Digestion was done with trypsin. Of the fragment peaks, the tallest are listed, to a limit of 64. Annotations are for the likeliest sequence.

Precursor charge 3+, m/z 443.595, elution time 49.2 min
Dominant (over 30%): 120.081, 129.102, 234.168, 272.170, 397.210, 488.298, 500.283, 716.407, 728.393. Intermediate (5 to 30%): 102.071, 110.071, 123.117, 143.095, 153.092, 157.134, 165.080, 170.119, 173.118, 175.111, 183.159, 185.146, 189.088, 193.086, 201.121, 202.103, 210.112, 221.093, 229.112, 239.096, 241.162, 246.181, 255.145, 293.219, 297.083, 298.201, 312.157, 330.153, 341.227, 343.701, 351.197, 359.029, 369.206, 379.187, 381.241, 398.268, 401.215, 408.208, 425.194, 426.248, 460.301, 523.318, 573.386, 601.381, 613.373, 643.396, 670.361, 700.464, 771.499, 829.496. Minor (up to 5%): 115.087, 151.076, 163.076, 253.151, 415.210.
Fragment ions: 272.170 = y2 +PR | 401.215 = y3 +E | 500.283 = y4 +V | 613.373 = y5 +L | 728.393 = y6 +D | 341.227 = b3 +RLA | 488.298 = b4 +F | 601.381 = b5 +I | 716.407 = b6 +D | 829.496 = b7 +L | 255.145 = y2-17 | 460.301 = a4 | 573.386 = a5 | 120.081 = imm F
Sequences that fit:
  RLAFIDLVEPR	99%
Modified residues: none
Chemical formula: C61H101N17O16
Theoretical neutral mass: 1327.7612 Da
Explained intensity: 44%
Bonds covered: 7 of 10
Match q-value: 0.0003
Precursor neutral mass: 1327.763 Da